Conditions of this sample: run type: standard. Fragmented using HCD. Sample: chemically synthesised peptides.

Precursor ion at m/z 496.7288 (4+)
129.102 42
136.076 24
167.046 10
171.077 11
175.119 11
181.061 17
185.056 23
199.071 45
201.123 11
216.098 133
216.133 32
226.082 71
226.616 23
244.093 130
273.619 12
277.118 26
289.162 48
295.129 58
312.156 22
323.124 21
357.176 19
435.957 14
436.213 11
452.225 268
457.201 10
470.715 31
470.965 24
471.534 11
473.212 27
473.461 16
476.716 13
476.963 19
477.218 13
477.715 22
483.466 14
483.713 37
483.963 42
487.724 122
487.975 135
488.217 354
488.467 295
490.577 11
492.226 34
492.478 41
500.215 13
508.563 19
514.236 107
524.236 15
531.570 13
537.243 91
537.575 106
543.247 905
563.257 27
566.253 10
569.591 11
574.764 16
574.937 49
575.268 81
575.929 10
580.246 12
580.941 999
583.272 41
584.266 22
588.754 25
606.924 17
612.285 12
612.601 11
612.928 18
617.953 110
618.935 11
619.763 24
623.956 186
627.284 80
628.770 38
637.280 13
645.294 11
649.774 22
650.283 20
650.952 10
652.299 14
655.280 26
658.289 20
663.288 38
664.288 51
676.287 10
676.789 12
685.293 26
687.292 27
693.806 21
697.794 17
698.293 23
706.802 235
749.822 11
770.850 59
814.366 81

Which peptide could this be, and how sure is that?
NEISKSC[Carbamidomethyl]NRENAEYNR
ID confidence: 99%

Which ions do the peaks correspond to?
175.119 = y1 | 289.162 = y2 | 452.225 = y3 | 226.616 = y3(2+) | 652.299 = y5 | 583.272 = y9(2+) | 663.288 = y10(2+) | 706.802 = y11(2+) | 471.534 = y11(3+) | 770.850 = y12(2+) | 514.236 = y12(3+) | 814.366 = y13(2+) | 543.247 = y13(3+) | 580.941 = y14(3+) | 435.957 = y14(4+) | 623.956 = y15(3+) | 244.093 = b2 | 357.176 = b3 | 563.257 = y4-H2O | 697.794 = y11-H2O(2+) | 698.293 = y11-NH3(2+) | 226.082 = b2-H2O | 658.289 = b11-NH3(2+) | 693.806 = b12-NH3(2+) | 216.098 = a2 | 492.226 = precursor-H2O(4+) | 492.478 = precursor-NH3(4+) | 201.123 = int IS | 216.133 = int SK | 136.076 = immonium Y